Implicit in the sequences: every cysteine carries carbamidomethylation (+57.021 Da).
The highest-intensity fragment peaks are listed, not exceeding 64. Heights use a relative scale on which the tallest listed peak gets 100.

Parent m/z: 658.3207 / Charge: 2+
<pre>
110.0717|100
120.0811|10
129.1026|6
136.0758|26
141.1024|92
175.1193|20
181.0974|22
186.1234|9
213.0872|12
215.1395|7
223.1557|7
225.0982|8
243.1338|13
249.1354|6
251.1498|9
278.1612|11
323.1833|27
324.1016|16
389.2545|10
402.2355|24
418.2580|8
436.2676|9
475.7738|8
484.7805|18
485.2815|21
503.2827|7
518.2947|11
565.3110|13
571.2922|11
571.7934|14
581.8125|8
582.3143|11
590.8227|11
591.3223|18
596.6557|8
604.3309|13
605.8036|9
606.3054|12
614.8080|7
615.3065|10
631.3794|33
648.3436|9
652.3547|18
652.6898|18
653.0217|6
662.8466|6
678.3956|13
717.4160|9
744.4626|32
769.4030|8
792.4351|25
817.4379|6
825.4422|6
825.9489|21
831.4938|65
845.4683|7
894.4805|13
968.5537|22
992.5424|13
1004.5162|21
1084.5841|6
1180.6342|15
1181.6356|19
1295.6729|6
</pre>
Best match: YCFQITTPTGK
Confidence in the match: high
Lower-ranked matches: none found
Modified residues: only the fixed ones; Elemental formula: C59H90N14O18S; Precursor error: -0.7 ppm; Cleavages seen: 6 of 10; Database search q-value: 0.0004; Measured neutral mass: 1314.627 Da; Stretches of unproven order: Y1-C2, P8-K11
Peak identities: Imm-F (120.0811), y1-H2O (129.1026), Imm-Y (136.0758), y2-H2O (186.1234), b2 (324.1016), y4 (402.2355), y5 (503.2827), y6 (604.3309), y7 (717.4160), y8 (845.4683), y9 (992.5424)

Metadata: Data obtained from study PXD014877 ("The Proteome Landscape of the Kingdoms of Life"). Recorded for this sample: organism: Gallus gallus; fraction: high-pH fraction 7. Enzyme used for proteolysis: trypsin. Tandem mass spectra were obtained on Q Exactive by means of HCD fragmentation.